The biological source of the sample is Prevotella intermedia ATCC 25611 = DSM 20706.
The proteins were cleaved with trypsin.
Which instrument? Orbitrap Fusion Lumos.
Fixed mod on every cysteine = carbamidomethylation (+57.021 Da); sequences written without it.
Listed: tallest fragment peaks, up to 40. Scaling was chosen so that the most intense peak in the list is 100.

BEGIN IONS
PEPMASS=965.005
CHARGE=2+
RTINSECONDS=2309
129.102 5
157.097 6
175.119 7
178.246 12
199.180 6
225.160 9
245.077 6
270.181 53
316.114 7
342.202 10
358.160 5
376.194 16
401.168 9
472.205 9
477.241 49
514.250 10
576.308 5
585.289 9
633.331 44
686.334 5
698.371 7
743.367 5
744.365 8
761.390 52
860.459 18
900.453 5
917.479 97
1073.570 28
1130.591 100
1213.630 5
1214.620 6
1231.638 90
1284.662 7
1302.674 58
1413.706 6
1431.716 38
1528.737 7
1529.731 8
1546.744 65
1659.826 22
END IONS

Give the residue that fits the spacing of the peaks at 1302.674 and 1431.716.
Difference 129.042, in line with glutamate (E) (residue mass 129.043).

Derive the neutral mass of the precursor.
M = (m/z − 1.00728) × 2 = 1927.995 Da.

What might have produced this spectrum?
GVIIDEATGK[Formyl]GVQGVTSNR
P(correct): 90%
Alternative assignments: none in contention

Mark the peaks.
175.119 is y1; 376.194 is y3; 477.241 is y4; 576.308 is y5; 633.331 is y6; 761.390 is y7; 860.459 is y8; 917.479 is y9; 1073.570 is y10; 1130.591 is y11; 1231.638 is y12; 1302.674 is y13; 1431.716 is y14; 1546.744 is y15; 1659.826 is y16; 157.097 is b2; 270.181 is b3; 698.371 is b7; 744.365 is y7-NH3; 900.453 is y9-NH3; 1213.630 is y12-H2O; 1214.620 is y12-NH3; 1284.662 is y13-H2O; 1413.706 is y14-H2O; 1528.737 is y15-H2O; 1529.731 is y15-NH3; 129.102 is a2; 245.077 is int. DE; 316.114 is int. DEA; 342.202 is int. IID; 358.160 is int. IDE

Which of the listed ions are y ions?
y1, y3, y4, y5, y6, y7, y8, y9, y10, y11, y12, y13, y14, y15 and y16.

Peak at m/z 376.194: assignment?
m/z 376.194 is y3: the last 3 residues (SNR), charge 1+.

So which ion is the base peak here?
It is y11 at m/z 1130.591: the last 11 residues (GKGVQGVTSNR), charge 1+.